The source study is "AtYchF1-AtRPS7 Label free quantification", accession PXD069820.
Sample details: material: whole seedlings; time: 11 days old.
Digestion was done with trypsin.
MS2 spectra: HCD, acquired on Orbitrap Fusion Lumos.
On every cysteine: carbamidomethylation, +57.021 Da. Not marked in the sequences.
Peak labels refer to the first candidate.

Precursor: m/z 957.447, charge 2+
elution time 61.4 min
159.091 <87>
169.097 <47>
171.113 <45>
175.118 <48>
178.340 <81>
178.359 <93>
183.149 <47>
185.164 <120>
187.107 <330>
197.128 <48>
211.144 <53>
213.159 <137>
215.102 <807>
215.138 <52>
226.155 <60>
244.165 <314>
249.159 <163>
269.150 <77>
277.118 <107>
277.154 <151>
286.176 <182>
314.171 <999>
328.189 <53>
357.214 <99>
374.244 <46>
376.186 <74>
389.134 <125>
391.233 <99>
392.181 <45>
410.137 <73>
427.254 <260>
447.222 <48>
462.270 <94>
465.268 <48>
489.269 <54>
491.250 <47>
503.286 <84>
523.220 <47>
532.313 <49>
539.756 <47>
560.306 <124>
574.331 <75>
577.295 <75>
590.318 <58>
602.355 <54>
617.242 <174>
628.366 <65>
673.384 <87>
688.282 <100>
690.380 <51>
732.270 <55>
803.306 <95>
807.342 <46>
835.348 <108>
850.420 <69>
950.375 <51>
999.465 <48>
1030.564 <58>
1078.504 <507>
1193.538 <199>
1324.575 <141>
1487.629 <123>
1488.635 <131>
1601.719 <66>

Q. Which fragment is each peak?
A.
  185.164 internal VL-CO
  187.107 a2
  213.159 internal VL
  215.102 b2
  226.155 y2-H2O
  244.165 y2
  249.159 internal LY-CO
  277.154 internal LY
  286.176 a3
  314.171 b3
  391.233 y3
  410.137 internal YMD
  427.254 b4
  447.222 internal LDAF
  462.270 y4
  523.220 internal LYMD
  539.756 y9^2
  577.295 y5
  590.318 b5
  617.242 internal PMCLD
  688.282 internal PMCLDA
  690.380 y6
  1078.504 y9
  1193.538 y10
  1324.575 y11
  1487.629 y12
  1488.635 y12 13C

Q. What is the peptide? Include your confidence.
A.
1. DVVLYMDPMCLDAFPK, 0.99

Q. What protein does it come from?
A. Glutathione S-transferase class-mu 26 kDa isozyme (P08515, Schistosoma japonicum), residues 160 to 175.

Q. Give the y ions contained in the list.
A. y2, y3, y4, y5, y6, y9, y10, y11 and y12.

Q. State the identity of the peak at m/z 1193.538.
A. m/z 1193.538: y10, the last 10 residues (DPMCLDAFPK), charge 1+.

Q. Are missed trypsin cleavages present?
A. No.